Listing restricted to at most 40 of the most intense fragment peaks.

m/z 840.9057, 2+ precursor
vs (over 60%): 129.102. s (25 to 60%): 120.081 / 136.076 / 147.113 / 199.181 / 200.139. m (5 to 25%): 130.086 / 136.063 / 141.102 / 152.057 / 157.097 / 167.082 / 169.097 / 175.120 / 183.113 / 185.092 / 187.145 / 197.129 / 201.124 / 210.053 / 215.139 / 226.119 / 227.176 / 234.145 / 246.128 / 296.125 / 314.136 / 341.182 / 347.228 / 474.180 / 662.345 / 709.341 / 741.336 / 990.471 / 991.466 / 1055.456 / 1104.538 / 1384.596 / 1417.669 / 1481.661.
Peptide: AKPSEIDMM[+15.9949]WELSK (prob. 50%) / AKPSEIDM[+15.9949]MWELSK (prob. 50%)
Too few site-determining ions to place the modification firmly.
Protein match: NADH dehydrogenase [ubiquinone] flavoprotein 1, mitochondrial (nuo-1, Q17880) | Location: 415-428 | Species: Caenorhabditis elegans | Neutral mass: 1679.797 Da
Annotated peaks (top candidate): 129.10 [y1-18]; 147.11 [y1]; 200.14 [b2]; 130.09 [y1-17]; 1417.67 [y12-64]; 314.14 [int(PSE)]; 1481.66 [y12]; 296.13 [int(PSE-18)]; 1055.46 [y8]; 741.34 [y12^2]; 234.15 [y2]; 347.23 [y3]; 1384.60 [y11]; 1104.54 [y9-64]; 183.11 [b2-17]; 709.34 [y12-64^2]; 662.35 [y5]

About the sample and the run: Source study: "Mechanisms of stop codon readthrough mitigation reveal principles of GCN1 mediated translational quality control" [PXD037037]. Species listed for the study: Caenorhabditis elegans and Homo sapiens. Digestion protease: trypsin. Acquisition: HCD on Q Exactive HF.